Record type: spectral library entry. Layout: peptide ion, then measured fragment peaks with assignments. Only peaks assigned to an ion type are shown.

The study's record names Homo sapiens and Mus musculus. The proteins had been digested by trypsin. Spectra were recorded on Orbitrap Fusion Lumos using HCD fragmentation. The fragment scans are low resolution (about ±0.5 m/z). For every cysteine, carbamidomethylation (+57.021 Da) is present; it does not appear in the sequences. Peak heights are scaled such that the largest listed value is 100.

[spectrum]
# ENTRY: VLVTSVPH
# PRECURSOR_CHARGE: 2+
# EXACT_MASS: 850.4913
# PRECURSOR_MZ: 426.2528
110.2/28 = imm(H)
156.2/9 = y_1
185.3/100 = a_2
213.4/68 = b_2
235.4/21 = y_2-H2O
253.3/94 = y_2
311.6/7 = y_6-H2O++
352.4/6 = y_3
417.5/14 = parent-H2O++
439.3/13 = y_4
540.6/42 = y_5
639.4/39 = y_6
Estimated confidence: 99%